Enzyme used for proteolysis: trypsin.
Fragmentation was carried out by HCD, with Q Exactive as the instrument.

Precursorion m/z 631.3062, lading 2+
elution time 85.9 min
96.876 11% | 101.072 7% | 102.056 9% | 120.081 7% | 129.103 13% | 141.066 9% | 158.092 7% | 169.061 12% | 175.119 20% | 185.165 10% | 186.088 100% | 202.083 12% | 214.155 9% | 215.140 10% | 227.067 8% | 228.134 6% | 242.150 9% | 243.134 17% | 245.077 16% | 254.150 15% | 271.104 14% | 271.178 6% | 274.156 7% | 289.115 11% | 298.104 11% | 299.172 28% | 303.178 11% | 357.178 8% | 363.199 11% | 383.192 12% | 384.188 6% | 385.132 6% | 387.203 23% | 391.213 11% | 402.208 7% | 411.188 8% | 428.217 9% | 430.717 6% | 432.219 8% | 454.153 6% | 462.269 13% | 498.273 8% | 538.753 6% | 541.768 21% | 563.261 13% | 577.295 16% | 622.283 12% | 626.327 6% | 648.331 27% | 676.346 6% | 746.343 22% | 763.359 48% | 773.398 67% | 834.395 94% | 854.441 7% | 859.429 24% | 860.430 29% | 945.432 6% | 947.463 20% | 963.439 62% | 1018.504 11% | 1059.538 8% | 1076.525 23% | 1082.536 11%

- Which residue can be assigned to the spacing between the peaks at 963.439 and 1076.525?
  The difference is 113.086, which corresponds to leucine or isoleucine (L/I), residue mass 113.084.

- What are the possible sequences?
    ANLEADADVTSR	very high, 99%

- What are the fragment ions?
  186.09: b2, 834.40: y8, 963.44: y9, 763.36: y7, 299.17: b3, 648.33: y6, 1076.53: y10, 175.12: y1, 243.13: internal-LE, 577.30: y5, 462.27: y4, 169.06: b2-NH3, 363.20: y3, 215.14: internal-LE-CO, 428.22: b4, 102.06: imm(E), 411.19: b4-NH3, 357.18: internal-NLE, 158.09: a2, 271.18: a3, 945.43: y9-H2O, 228.13: internal-NL

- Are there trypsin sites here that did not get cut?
  No site was missed.